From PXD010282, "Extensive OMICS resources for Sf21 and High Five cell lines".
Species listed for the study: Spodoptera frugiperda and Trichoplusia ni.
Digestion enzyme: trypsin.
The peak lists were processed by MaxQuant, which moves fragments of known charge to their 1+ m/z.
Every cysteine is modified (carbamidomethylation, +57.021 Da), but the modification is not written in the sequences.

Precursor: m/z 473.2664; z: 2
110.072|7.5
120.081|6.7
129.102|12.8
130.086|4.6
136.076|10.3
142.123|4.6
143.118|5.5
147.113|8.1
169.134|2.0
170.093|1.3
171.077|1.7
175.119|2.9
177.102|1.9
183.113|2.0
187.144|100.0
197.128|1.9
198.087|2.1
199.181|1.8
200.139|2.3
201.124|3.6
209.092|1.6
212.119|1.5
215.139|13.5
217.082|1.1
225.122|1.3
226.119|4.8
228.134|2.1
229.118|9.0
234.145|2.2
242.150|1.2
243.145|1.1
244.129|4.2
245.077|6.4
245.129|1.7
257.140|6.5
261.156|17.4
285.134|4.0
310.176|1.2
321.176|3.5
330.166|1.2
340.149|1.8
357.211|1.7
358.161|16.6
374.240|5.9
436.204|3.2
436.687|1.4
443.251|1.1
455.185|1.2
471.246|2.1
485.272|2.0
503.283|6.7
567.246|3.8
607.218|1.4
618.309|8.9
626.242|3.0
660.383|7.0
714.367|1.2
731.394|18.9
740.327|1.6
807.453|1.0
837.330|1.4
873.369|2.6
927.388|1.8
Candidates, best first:
- TIIDELNK, probability 99%
Mods: none | Calculated mass: 944.5179 Da | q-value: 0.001 | Measured neutral mass: 944.518 Da | Order taken from the database: T1-I2
Labelled peaks: 147.113 is y1, 261.156 is y2, 374.240 is y3, 503.283 is y4, 618.309 is y5, 731.394 is y6, 215.139 is b2, 443.251 is b4, 129.102 is y1-H2O, 130.086 is y1-NH3, 243.145 is y2-H2O, 244.129 is y2-NH3, 357.211 is y3-NH3, 485.272 is y4-H2O, 714.367 is y6-NH3, 197.128 is b2-H2O, 187.144 is a2, 200.139 is internal LN-CO, 201.124 is internal ID-CO, 217.082 is internal DE-CO, 228.134 is internal LN, 229.118 is internal ID, 245.077 is internal DE, 340.149 is internal IDE-H2O, 358.161 is internal IDE, 471.246 is internal IIDE